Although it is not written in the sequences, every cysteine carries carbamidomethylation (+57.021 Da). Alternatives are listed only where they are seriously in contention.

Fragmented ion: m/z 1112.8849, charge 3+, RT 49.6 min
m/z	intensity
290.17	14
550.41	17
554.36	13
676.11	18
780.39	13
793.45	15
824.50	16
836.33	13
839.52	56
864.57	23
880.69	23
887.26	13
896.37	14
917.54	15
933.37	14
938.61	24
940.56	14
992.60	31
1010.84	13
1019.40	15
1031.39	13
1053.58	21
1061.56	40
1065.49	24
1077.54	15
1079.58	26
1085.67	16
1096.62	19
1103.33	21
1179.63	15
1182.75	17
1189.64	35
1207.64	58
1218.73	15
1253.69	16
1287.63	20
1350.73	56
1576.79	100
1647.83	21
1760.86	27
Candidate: IHNVLSEAQSQPQEQAPEPAEDVPKGGPLPSS
Estimated confidence: 90%
Chemical formula: C143H226N40O52 | Error: +1.8 ppm | Share of listed intensity explained: 72% | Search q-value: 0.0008 | Source protein: Small ribosomal subunit protein mS23 (MRPS23, A0A6J0T1W1) | Location: 157-188 | Order taken from the database: I1-E7, P12-Q15, P17-E18, P24-L29, P30-S32
Fragment matches: y3 at 290.17, y14^2 at 676.11, y16-NH3^2 or y16-H2O^2 at 780.39, b7 at 793.45, y17^2 at 824.50, y9 at 839.52, b8 at 864.57, y10 at 938.61, b9 at 992.60, y11 at 1053.58, b10-H2O at 1061.56, y21^2 at 1065.49, b10 at 1079.58, a11 at 1179.63, y12 at 1182.75, b11-H2O at 1189.64, b11 at 1207.64, y13 at 1253.69, b12-NH3 at 1287.63, y14 at 1350.73, y16 at 1576.79, y17 at 1647.83, b16 at 1760.86

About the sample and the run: This one is from Pogona vitticeps. The sample was digested using trypsin. The data come from Orbitrap Fusion Lumos. The fragment scans are low resolution (about ±0.5 m/z).